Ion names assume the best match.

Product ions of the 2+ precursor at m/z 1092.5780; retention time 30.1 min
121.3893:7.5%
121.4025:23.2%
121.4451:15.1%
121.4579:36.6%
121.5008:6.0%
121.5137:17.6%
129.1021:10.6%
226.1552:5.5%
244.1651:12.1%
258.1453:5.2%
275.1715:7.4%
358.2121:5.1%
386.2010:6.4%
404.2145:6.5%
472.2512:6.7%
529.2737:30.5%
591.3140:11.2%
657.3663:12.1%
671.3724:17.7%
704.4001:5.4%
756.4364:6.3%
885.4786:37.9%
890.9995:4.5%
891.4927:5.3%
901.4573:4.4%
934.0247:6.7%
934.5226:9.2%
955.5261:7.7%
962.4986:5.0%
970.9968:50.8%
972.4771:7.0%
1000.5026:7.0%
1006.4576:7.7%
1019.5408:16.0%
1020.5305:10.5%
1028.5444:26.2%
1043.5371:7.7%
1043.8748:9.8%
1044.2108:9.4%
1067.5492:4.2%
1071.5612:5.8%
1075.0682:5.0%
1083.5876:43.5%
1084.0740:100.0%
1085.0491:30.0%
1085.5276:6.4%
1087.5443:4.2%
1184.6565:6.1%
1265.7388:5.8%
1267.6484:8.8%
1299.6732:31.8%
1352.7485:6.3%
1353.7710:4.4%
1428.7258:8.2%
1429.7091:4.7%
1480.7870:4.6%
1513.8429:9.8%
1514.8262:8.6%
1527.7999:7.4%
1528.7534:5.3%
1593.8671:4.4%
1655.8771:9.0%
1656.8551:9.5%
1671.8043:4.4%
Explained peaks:
mz,ion
1084.07,p-NH3++
971.00,b18++
885.48,y9
1299.67,b11
529.27,y6
244.17,y2
657.37,y7
129.10,y1-H2O
934.52,y17++ isotope
1655.88,b14
1428.73,b12
1527.80,b13
1000.50,y10
472.25,y5
934.02,y17++
756.44,y8
1184.66,b10
226.16,y2-H2O
358.21,y3
Proposed peptides:
  MGEQVLKRLEDEVKGGGNPK | 0.99
Elemental formula: C92H158N28O31S | Bond coverage: 9 of 19 | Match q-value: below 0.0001 | Protein match: Phosphoenolpyruvate carboxykinase [GTP] (pckG, B2URF0) | Residues: 151-170
Likely interfering peptide: KSLFDIQSPVRIEPAVEQK, 2+, precursor 1092.61. Ions: y2 275.17, y3 404.21, b5 591.31, y6 671.37, b6 704.40, y12 1352.75, b13 1513.84

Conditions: Biological source: Akkermansia muciniphila ATCC BAA-835. Experimental condition: strain: MucT (ATCC BAA-835); material: cells; medium: basal medium; treatment: vehicle control; time: 12 h. For digestion, trypsin was used. Spectra from Orbitrap Exploris 480, fragmentation method HCD.